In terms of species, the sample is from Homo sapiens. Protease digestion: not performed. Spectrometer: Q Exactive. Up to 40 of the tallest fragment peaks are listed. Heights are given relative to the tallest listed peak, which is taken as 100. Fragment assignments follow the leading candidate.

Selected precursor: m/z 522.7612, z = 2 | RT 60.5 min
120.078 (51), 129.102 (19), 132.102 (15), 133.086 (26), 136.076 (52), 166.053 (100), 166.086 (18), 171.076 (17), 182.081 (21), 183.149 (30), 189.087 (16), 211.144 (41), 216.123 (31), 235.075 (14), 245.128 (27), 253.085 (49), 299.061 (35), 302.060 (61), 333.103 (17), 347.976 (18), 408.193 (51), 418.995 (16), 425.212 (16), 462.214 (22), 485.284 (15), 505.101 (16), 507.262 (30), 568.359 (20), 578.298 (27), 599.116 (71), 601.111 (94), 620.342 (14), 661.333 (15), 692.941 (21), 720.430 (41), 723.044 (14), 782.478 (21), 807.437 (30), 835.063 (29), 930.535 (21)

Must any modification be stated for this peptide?
Yes, it has oxidation on M9.

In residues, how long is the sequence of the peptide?
Number of residues: 9.

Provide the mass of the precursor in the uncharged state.
The calculation (m/z − 1.00728) × 2 returns 1043.508 Da.

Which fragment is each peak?
166.053 y1+, 253.085 y2+, 211.144 b2+, 620.342 b5+, 189.087 y2-CH4SO+, 235.075 y2-H2O+, 183.149 a2+, 408.193 internal-PFY, 507.262 internal-PFYV, 578.298 internal-PFYVA, 120.078 imm. F, 136.076 imm. Y

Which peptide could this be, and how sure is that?
1. IPFYVATSM[+15.9949] | firm, 99%

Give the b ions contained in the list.
b2 and b5.

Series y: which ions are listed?
y1 and y2.

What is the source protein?
Inactive hydroxysteroid dehydrogenase-like protein 1 (HSDL1, Q3SXM5), residues 247 to 255.

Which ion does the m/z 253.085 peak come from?
What appears at m/z 253.085 is y2+, namely the last 2 residues (SM), charge 1+.